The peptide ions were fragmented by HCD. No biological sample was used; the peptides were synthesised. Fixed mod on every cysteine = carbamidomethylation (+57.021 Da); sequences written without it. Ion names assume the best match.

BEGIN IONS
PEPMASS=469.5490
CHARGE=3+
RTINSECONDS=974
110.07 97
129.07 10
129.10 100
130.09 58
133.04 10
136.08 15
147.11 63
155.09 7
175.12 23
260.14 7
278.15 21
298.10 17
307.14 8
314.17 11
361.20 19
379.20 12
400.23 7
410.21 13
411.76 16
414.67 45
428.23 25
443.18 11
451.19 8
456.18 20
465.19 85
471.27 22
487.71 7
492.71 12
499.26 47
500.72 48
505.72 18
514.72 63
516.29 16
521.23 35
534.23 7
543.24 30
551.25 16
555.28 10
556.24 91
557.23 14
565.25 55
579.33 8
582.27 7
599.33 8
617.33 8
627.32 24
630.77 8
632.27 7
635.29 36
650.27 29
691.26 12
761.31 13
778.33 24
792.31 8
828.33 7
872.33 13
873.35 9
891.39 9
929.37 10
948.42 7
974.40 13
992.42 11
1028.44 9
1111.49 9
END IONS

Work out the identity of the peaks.
147.11 = y1 +K, 278.15 = y2 +M, 379.20 = y3 +T, 555.28 = y9++, 635.29 = y10++ +C, 298.10 = b2 +HC, 828.33 = b6, 414.67 = b6++, 929.37 = b7 +T, 465.19 = b7++, 1028.44 = b8 +V, 514.72 = b8++, 565.25 = b9++ +T, 630.77 = b10++ +M, 129.10 = y1-H2O, 130.09 = y1-NH3, 260.14 = y2-H2O, 456.18 = b7-H2O++, 505.72 = b8-H2O++, 1111.49 = b9-H2O, 556.24 = b9-H2O++, 110.07 = immonium H, 133.04 = immonium C(cam)

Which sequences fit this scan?
HCQRMDTVTMK [0.99]
Probably co-isolated: RPSSAQQECWR, 3+, precursor 468.89. Ions: 175.12 = y1, 361.20 = y2, 428.23 = b4, 499.26 = b5, 521.23 = y3, 627.32 = b6, 650.27 = y4, 778.33 = y5